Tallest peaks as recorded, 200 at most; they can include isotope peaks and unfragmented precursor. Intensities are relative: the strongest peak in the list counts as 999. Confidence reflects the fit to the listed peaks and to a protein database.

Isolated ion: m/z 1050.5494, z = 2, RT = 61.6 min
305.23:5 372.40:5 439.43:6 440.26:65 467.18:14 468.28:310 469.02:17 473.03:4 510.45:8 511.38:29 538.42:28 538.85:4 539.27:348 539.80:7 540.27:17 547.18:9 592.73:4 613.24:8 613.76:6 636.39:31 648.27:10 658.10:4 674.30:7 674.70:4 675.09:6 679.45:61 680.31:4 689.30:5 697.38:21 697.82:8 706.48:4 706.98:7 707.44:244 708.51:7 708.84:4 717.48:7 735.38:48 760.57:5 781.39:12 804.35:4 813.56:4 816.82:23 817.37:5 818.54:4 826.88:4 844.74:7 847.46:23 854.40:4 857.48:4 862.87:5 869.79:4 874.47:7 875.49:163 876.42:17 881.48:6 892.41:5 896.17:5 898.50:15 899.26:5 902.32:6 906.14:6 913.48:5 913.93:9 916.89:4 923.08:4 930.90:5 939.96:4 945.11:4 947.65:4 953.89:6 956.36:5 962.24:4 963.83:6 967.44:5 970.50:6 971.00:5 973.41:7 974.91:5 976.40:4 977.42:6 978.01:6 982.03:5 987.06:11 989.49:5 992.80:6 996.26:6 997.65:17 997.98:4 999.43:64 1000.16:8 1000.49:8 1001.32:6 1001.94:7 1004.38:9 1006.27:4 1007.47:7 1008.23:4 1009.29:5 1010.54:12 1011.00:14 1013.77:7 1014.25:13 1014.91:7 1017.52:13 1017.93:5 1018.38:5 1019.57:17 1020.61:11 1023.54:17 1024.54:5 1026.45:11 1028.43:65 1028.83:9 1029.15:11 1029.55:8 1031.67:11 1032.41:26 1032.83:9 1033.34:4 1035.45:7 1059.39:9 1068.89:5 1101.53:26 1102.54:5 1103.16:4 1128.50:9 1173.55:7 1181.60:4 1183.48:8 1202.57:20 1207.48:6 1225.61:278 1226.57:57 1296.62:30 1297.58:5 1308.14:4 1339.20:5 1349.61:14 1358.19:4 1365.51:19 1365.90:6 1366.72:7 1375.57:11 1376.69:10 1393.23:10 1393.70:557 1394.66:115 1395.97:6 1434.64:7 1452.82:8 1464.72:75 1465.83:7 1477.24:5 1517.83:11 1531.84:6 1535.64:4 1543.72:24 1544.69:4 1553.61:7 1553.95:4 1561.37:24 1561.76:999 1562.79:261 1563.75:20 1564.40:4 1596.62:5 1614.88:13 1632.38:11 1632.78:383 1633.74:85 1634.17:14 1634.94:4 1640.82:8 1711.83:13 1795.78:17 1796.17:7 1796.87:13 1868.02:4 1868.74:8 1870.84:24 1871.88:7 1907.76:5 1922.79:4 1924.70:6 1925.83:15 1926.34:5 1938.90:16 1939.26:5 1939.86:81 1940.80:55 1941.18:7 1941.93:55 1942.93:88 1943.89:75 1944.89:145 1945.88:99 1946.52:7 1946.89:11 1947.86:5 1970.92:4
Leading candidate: [TMTpro]-YAPAPAPETYSTSATLR
Probability correct: 0.99
Molecular formula: C88[13C]7H147N21[15N]2O30
Mass error: -0.8 ppm
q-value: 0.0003
Protein: Carbon monoxide oxidation accessory protein CoxG (KY5_4251, A0A291QC30)
Protein positions: 255-271
Species: Streptomyces formicae
Neutral mass: 2099.084 Da
Assignments: 735.38 (y7) | 999.43 (y9) | 1225.61 (y11) | 1296.62 (y12) | 1393.70 (y13) | 697.38 (y13^2+) | 1464.72 (y14) | 1561.76 (y15) | 1632.78 (y16) | 816.82 (y16^2+) | 468.28 (b1) | 539.27 (b2) | 636.39 (b3) | 707.44 (b4) | 875.49 (b6) | 1101.53 (b8) | 1202.57 (b9) | 1543.72 (y15-H2O) | 440.26 (a1) | 511.38 (a2) | 679.45 (a4) | 847.46 (a6) | 708.51 (b4 iso1) | 876.42 (b6 iso1) | 1102.54 (b8 iso1) | 1226.57 (y11 iso1) | 1297.58 (y12 iso1) | 1394.66 (y13 iso1) | 1465.83 (y14 iso1) | 1544.69 (y15-H2O iso1) | 1562.79 (y15 iso1) | 1633.74 (y16 iso1)

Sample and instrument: Source organism: Streptomyces formicae. Conditions of this sample: material: whole-cell biomass; medium: SFM agar; time: 5 days growth. Digestion enzyme: trypsin. Data were collected with CID fragmentation on Orbitrap Eclipse. Expect fragment mass errors of up to 0.5 m/z.